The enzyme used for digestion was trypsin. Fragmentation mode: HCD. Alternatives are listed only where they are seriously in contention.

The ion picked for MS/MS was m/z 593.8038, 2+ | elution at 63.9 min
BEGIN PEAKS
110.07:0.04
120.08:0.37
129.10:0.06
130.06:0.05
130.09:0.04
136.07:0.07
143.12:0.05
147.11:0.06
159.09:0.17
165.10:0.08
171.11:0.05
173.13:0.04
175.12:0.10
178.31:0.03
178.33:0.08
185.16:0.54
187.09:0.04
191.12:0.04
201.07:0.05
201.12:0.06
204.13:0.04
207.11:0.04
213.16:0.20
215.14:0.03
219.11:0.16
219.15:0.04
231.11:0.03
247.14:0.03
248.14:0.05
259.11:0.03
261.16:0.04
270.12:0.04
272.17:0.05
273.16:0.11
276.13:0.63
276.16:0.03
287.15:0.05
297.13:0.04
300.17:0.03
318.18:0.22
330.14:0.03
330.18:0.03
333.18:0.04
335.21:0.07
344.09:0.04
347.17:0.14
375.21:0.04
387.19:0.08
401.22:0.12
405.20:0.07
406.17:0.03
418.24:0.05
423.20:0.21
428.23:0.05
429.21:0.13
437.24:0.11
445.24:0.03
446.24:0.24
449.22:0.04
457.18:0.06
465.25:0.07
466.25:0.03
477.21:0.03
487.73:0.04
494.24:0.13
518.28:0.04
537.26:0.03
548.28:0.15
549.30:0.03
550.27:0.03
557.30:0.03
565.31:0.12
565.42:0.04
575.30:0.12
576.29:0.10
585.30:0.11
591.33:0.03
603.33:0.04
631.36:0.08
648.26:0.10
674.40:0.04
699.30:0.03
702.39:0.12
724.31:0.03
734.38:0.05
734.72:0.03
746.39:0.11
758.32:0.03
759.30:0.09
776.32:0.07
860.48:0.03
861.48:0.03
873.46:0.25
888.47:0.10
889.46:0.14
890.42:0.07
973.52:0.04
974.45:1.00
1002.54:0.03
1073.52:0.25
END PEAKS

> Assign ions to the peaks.
147.11 = y1 +K | 405.20 = y3 +EE | 518.28 = y4 +I | 631.36 = y5 +L | 746.39 = y6 +D | 974.45 = y7 +C[+125.0477] | 487.73 = y7^2+ | 1073.52 = y8 +V | 537.26 = y8^2+ | 213.16 = b2 +IV | 129.10 = y1-H2O | 130.09 = y1-NH3 | 387.19 = y3-H2O | 423.20 = b3-H2O | 185.16 = a2 | 457.18 = int C[+125.0477]DL

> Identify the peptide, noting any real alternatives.
IVC[+125.0477]DLIEEK (99%)

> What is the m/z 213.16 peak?
Ion b2 is the peak at m/z 213.16: the first 2 residues (IV), charge 1+.

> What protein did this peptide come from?
Myosin-1 (MYO1, Q6C7C0, Yarrowia lipolytica), residues 467 to 475; number of other genes with the same peptide: 4.